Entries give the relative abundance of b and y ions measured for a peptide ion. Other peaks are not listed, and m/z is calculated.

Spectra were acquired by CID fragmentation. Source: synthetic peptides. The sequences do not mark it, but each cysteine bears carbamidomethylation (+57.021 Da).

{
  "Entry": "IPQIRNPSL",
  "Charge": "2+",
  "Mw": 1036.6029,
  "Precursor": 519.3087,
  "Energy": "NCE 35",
  "mz": [211.144, 219.134, 293.669, 316.187, 339.203, 350.211, 361.719, 410.245, 414.240, 430.230, 452.287, 453.761, 462.767, 586.331, 608.388, 699.415, 722.431, 819.484, 827.473, 906.516, 924.526],
  "rel": [2, 2, 1, 2, 3, 1, 1, 1, 3, 2, 2, 14, 100, 6, 2, 7, 3, 1, 9, 1, 3],
  "ion": ["b_2", "y_2", "y_5++", "y_3", "b_3", "y_6++", "b_6++", "b_7++", "y_7++", "y_4", "b_4", "b_8++", "y_8++", "y_5", "b_5", "y_6", "b_6", "b_7", "y_7", "b_8", "y_8"]
}

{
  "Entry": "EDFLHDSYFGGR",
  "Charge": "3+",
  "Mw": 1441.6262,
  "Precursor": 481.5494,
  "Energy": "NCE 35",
  "mz": [145.085, 175.119, 218.619, 232.140, 245.077, 289.162, 300.150, 321.648, 343.666, 379.161, 392.145, 422.677, 436.230, 469.709, 504.209, 526.251, 577.743, 599.294, 599.786, 606.254, 642.288, 657.299, 686.326, 757.315, 801.353, 844.347, 938.411, 1007.411],
  "rel": [1, 2, 27, 4, 1, 73, 8, 1, 1, 1, 1, 1, 100, 31, 4, 5, 2, 14, 14, 1, 1, 1, 1, 1, 1, 1, 1, 1],
  "ion": ["y_3++", "y_1", "y_4++", "y_2", "b_2", "y_3", "y_5++", "b_5++", "y_6++", "b_6++", "b_3", "b_7++", "y_4", "y_8++", "b_8++", "y_9++", "b_9++", "y_5", "y_10++", "b_10++", "b_5", "y_11++", "y_6", "b_6", "y_7", "b_7", "y_8", "b_8"]
}

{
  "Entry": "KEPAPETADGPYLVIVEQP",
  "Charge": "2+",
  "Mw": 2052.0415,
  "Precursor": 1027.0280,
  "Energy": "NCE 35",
  "mz": [355.198, 373.172, 426.235, 470.225, 472.240, 523.287, 547.262, 585.324, 652.330, 684.393, 685.335, 734.870, 753.378, 791.412, 797.477, 824.415, 840.946, 905.467, 939.442, 960.540, 969.496, 996.463, 1057.593, 1093.516, 1114.614, 1229.641, 1256.579, 1300.678, 1369.663, 1401.726, 1468.732, 1530.769, 1581.816, 1627.821, 1680.884, 1698.859, 1795.911, 1809.927, 1924.954],
  "rel": [1, 1, 3, 3, 2, 1, 1, 2, 2, 1, 2, 4, 2, 14, 2, 4, 23, 30, 13, 12, 100, 8, 1, 1, 5, 2, 4, 1, 5, 1, 14, 1, 12, 2, 8, 1, 2, 6, 1],
  "ion": ["b_3", "y_3", "b_4", "b_9++", "y_4", "b_5", "b_11++", "y_5", "b_6", "y_6", "b_13++", "b_14++", "b_7", "b_15++", "y_7", "b_8", "b_16++", "b_17++", "b_9", "y_8", "b_18++", "b_10", "y_9", "b_11", "y_10", "y_11", "b_12", "y_12", "b_13", "y_13", "b_14", "y_14", "b_15", "y_15", "b_16", "y_16", "y_17", "b_17", "y_18"]
}

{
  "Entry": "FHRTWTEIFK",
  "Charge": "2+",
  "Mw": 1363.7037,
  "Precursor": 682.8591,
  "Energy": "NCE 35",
  "mz": [285.135, 294.181, 319.181, 364.685, 407.265, 412.221, 415.209, 441.236, 462.745, 479.730, 536.272, 536.308, 540.795, 542.283, 609.806, 637.356, 728.363, 823.435, 829.410, 924.483, 958.453, 1071.537, 1080.584, 1217.643, 1218.605],
  "rel": [10, 35, 1, 1, 19, 1, 3, 8, 6, 42, 82, 82, 3, 4, 44, 10, 8, 5, 4, 16, 72, 100, 12, 1, 47],
  "ion": ["b_2", "y_2", "y_5++", "b_5++", "y_3", "y_6++", "b_6++", "b_3", "y_7++", "b_7++", "b_8++", "y_4", "y_8++", "b_4", "b_9++", "y_5", "b_5", "y_6", "b_6", "y_7", "b_7", "b_8", "y_8", "y_9", "b_9"]
}

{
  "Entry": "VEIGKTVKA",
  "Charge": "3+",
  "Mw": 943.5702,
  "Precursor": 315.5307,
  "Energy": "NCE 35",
  "mz": [90.055, 159.113, 209.637, 218.150, 229.118, 264.163, 273.684, 302.195, 314.687, 317.218, 342.202, 358.737, 364.221, 399.224, 418.266, 423.258, 428.269, 527.319, 546.361, 603.382, 628.366, 727.435],
  "rel": [1, 1, 6, 2, 31, 3, 1, 9, 1, 1, 1, 100, 1, 1, 4, 68, 1, 2, 1, 1, 1, 1],
  "ion": ["y_1", "y_3++", "y_4++", "y_2", "b_2", "b_5++", "y_5++", "y_6++", "b_6++", "y_3", "b_3", "y_7++", "b_7++", "b_4", "y_4", "y_8++", "b_8++", "b_5", "y_5", "y_6", "b_6", "b_7"]
}

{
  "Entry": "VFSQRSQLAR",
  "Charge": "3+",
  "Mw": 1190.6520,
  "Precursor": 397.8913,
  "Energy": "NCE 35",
  "mz": [175.119, 180.124, 246.156, 247.144, 287.669, 309.672, 334.176, 359.240, 365.720, 462.235, 473.759, 487.299, 509.277, 546.799, 574.331, 618.336, 705.368, 730.432, 833.426],
  "rel": [1, 1, 1, 15, 1, 1, 1, 8, 1, 1, 100, 1, 1, 12, 1, 1, 1, 1, 1],
  "ion": ["y_1", "y_3++", "y_2", "b_2", "y_5++", "b_5++", "b_3", "y_3", "y_6++", "b_4", "b_8++", "y_4", "b_9++", "y_9++", "y_5", "b_5", "b_6", "y_6", "b_7"]
}

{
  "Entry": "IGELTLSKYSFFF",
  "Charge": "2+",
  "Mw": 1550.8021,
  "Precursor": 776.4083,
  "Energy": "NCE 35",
  "mz": [300.155, 313.155, 413.239, 421.753, 460.223, 463.226, 503.284, 514.287, 519.768, 546.800, 547.255, 570.292, 620.335, 627.371, 691.356, 693.869, 710.318, 714.403, 719.866, 838.413, 842.498, 925.445, 1005.562, 1038.530, 1092.594, 1139.577, 1239.662, 1252.661, 1381.704, 1386.730, 1438.725],
  "rel": [15, 50, 17, 1, 9, 1, 1, 17, 1, 5, 5, 2, 14, 40, 6, 60, 20, 16, 3, 35, 24, 93, 27, 44, 46, 44, 100, 10, 1, 9, 1],
  "ion": ["b_3", "y_2", "b_4", "b_8++", "y_3", "y_7++", "b_9++", "b_5", "y_8++", "b_10++", "y_4", "y_9++", "b_11++", "b_6", "y_11++", "b_12++", "y_5", "b_7", "y_12++", "y_6", "b_8", "y_7", "b_9", "y_8", "b_10", "y_9", "b_11", "y_10", "y_11", "b_12", "y_12"]
}

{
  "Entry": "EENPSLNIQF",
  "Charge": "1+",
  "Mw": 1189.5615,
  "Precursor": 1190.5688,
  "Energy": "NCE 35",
  "mz": [373.135, 407.229, 470.188, 521.272, 557.220, 634.356, 670.304, 721.388, 784.347, 818.441, 897.431, 932.484, 1025.490, 1061.526],
  "rel": [1, 1, 1, 31, 1, 32, 23, 3, 22, 95, 100, 36, 73, 1],
  "ion": ["b_3", "y_3", "b_4", "y_4", "b_5", "y_5", "b_6", "y_6", "b_7", "y_7", "b_8", "y_8", "b_9", "y_9"]
}

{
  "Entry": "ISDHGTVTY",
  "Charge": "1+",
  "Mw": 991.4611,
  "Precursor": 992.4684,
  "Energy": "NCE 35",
  "mz": [283.129, 316.150, 382.197, 453.209, 483.245, 510.231, 540.266, 611.278, 677.325, 710.347, 792.352, 811.394, 879.384],
  "rel": [1, 1, 1, 10, 1, 14, 2, 25, 22, 100, 9, 35, 4],
  "ion": ["y_2", "b_3", "y_3", "b_4", "y_4", "b_5", "y_5", "b_6", "y_6", "b_7", "y_7", "b_8", "y_8"]
}